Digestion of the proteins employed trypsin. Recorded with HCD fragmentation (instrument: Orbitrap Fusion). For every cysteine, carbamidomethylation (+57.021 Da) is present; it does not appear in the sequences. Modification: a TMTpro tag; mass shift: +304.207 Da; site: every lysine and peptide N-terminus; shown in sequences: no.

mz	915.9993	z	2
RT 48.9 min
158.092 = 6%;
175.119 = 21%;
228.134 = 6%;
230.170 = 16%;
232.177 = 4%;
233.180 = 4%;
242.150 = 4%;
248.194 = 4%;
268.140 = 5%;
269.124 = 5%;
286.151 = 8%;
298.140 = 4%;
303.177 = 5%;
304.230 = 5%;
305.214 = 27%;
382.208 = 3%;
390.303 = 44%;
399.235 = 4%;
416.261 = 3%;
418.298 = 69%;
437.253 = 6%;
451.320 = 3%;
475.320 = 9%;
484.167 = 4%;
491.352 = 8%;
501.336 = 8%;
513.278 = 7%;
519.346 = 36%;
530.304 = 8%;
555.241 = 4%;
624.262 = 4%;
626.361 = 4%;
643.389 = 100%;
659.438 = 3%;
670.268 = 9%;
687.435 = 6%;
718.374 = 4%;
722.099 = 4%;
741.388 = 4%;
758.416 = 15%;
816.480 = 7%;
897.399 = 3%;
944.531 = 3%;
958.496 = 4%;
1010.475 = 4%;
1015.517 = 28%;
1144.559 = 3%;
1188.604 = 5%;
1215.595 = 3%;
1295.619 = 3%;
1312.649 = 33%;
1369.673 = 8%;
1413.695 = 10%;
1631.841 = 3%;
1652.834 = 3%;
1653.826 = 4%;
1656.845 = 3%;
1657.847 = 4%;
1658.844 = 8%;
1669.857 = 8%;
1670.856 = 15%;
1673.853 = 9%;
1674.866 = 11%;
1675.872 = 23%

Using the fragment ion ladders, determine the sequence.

A neutral mass of 1829.984 Da follows from the precursor at m/z 915.9993 with charge 2+.

The y ladder begins at 19.018 (water plus a proton) and is read from the C-terminus:
y1 175.119: +156.101 = R
y2 303.177: +128.058 = Q
y3 416.261: +113.084 = L/I
y4 530.304: +114.043 = N
y5 643.389: +113.085 = L/I
y6 758.416: +115.027 = D
y8 958.496: +200.080 = a gap, perhaps A + E
y9 1015.517: +57.021 = G
y10 1144.559: +129.042 = E
y11 1215.595: +71.036 = A
y12 1312.649: +97.054 = P
y13 1413.695: +101.046 = T
Step from the final y ion to the whole peptide (MH+): 417.30 = L/I with the terminal +304.21

The b ions, taken from the N-terminus, build up from a proton (1.007):
b1 418.298: +417.291 = L/I with the terminal +304.21
b2 519.346: +101.048 = T
b4 687.435: +168.089 = a gap, perhaps A + P
b5 816.480: +129.045 = E
b(n) 944.531: +128.051 = a gap, perhaps Q, or A + G
b(n) 1188.604: +244.073 = a gap, perhaps D + E, or M(+15.99) + P

b 944.531 plus y 958.496 differs from the neutral mass plus two protons by 71.03 = A
b 944.531 plus y 758.416 differs from the neutral mass plus two protons by 129.05 = E

This spectrum was matched to LTPAEGAEDLNIQR, which has a computed mass of 1829.981 Da. Telling L from I takes more than these masses.

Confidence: 99%
Fragment ions:
y1-NH3: 158.092
y1: 175.119
LN internal: 228.134
IQ internal: 242.150
y2-NH3: 286.151
PAE internal: 298.140
y2: 303.177
intact tag: 305.214
a1: 390.303
y3-NH3: 399.235
y3: 416.261
b1: 418.298
a2: 491.352
b2-H2O: 501.336
y4-NH3: 513.278
b2: 519.346
y4: 530.304
PAEGAE internal: 555.241
y5-NH3: 626.361
y5: 643.389
a4: 659.438
b4: 687.435
y6-NH3: 741.388
y6: 758.416
b5: 816.480
b7: 944.531
y8: 958.496
y9: 1015.517
y10: 1144.559
b9: 1188.604
y11: 1215.595
y12-NH3: 1295.619
y12: 1312.649
y13: 1413.695